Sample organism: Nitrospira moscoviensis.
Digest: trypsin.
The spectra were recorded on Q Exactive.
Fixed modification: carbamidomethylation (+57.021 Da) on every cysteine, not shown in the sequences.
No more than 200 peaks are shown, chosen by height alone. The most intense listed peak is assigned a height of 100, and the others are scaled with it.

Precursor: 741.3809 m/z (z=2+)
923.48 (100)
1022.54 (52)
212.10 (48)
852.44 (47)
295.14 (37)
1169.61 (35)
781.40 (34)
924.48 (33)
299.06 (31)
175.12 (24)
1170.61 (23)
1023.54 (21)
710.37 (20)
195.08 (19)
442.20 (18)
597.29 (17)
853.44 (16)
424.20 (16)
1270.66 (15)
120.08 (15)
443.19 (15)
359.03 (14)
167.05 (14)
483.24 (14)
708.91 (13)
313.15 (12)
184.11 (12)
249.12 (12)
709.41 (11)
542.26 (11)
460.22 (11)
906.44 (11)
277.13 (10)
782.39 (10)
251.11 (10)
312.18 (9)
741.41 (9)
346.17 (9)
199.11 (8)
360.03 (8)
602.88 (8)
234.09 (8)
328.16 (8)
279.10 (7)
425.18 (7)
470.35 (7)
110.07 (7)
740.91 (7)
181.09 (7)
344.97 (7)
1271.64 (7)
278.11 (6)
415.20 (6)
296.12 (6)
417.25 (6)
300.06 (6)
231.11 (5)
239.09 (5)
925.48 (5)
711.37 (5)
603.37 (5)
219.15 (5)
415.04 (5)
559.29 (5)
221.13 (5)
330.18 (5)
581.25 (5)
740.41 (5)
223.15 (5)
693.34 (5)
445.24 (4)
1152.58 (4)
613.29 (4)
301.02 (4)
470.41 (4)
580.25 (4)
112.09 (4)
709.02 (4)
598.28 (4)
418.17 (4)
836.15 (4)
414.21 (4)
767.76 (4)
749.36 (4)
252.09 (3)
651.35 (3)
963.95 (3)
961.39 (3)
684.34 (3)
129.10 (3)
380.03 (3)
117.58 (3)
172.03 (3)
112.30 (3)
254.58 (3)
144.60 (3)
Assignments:
923.48 y9
1022.54 y10
212.10 b2
852.44 y8
295.14 b3-18
1169.61 y11
781.40 y7
924.48 y9 isotope
175.12 y1
1170.61 y11 isotope
710.37 y6
195.08 b2-17
442.20 b4-18
597.29 y5
853.44 y8 isotope
1270.66 y12
120.08 immonium F
443.19 b4-17
483.24 y4
313.15 b3
184.11 a2
249.12 TF internal
542.26 b5-17
460.22 b4
906.44 y9-17
312.18 y2
346.17 PTF internal
199.11 PT internal
328.16 PTF-18 internal
110.07 immonium H
181.09 PT-18 internal
296.12 b3-17
231.11 TF-18 internal
925.48 y9 2nd isotope
711.37 y6 isotope
559.29 b5
221.13 TF-28 internal
693.34 y6-17
445.24 PTFV internal
613.29 b6-17
580.25 y5-17
112.09 immonium R-17
Top hit: NPTFVAAALNGNHR 0.99
Mods: none
Calculated monoisotopic mass: 1480.7535 Da
Error: -4.2 ppm
Intensity explained: 67%
Backbone bonds with an ion: 11 of 13
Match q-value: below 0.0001
Taxon: Nitrospira moscoviensis